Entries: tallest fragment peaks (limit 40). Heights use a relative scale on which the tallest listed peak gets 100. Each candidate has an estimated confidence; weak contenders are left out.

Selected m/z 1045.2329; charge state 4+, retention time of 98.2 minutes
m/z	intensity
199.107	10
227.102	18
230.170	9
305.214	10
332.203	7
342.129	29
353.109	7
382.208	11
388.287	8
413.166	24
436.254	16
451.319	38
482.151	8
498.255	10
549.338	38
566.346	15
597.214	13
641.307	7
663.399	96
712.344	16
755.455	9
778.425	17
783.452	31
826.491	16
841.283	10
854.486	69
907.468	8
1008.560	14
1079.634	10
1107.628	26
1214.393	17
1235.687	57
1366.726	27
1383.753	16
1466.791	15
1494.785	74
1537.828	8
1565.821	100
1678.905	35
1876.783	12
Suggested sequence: [TMTpro]-MLPHAPGVQMQAIPEDAIPEES[Phospho]GDEDEEDPDK[TMTpro] (prob. 0.99)
Calculated monoisotopic mass: 4176.9042 Da
Mass error: -0.4 ppm
Matched intensity: 88%
Bond coverage: 16 of 31
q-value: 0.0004
From protein: Histone deacetylase 1 (Hdac1, O09106)
Taxon: Mus musculus
Observed mass: 4176.902 Da
Order taken from the database: P3-H4, P6-G7, P14-E27
Fragment annotation:
| m/z | ion |
|---|---|
| 199.107 | PE-28 internal |
| 227.102 | PE internal |
| 305.214 | whole tag |
| 332.203 | y(3)^2 |
| 342.129 | PED internal |
| 382.208 | PGVQ internal |
| 413.166 | PEDA internal |
| 436.254 | b(1) |
| 451.319 | y(1) |
| 549.338 | b(2) |
| 566.346 | y(2) |
| 641.307 | PGVQMQ internal |
| 663.399 | y(3) |
| 755.455 | a(4) |
| 778.425 | y(4) |
| 783.452 | b(4) |
| 826.491 | a(5) |
| 854.486 | b(5) |
| 907.468 | y(5) |
| 1008.560 | b(7) |
| 1079.634 | a(8) |
| 1107.628 | b(8) |
| 1235.687 | b(9) |
| 1366.726 | b(10) |
| 1466.791 | a(11) |
| 1494.785 | b(11) |
| 1537.828 | a(12) |
| 1565.821 | b(12) |
| 1678.905 | b(13) |
| 1876.783 | y(14)-98 |

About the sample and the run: The sample originates from Mus musculus. Sample conditions: material: chondrocytes; extract: phosphopeptide enriched (Fe-NTA); fraction: 07. Protease used: trypsin. For these measurements the instrument was Orbitrap Fusion Lumos.